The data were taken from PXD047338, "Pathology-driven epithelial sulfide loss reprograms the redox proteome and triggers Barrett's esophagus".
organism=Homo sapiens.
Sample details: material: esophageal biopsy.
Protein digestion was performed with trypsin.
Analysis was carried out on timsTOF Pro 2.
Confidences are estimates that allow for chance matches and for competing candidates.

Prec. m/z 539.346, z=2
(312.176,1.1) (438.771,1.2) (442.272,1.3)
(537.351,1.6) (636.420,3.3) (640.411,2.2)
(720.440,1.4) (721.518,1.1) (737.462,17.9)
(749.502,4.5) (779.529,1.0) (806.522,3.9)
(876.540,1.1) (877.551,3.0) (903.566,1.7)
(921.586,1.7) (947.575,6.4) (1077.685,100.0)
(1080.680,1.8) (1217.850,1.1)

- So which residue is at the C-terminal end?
  Arginine (R).

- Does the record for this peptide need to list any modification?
  No reportable modification.

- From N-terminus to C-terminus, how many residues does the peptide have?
  It has 10 residues.

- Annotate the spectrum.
  442.272 is y4, 640.411 is y6 +VV, 737.462 is y7 +P, 537.351 is b5, 636.420 is b6 +V, 749.502 is b7 +L, 806.522 is b8 +G, 903.566 is b9 +P, 720.440 is y7-NH3, 876.540 is y8-NH3, 438.771 is y8-NH3 2+, 947.575 is y9-NH3, 1077.685 is parent

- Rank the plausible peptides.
  * LARPVVLGPR | 99%

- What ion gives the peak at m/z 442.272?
  The peak at m/z 442.272 is assigned to y4, which represents the last 4 residues (LGPR), charge 1+.

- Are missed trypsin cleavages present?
  None were missed.

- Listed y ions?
  y4, y6 and y7.

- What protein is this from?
  Kallikrein-10 (KLK10, O43240), residues 143 to 152.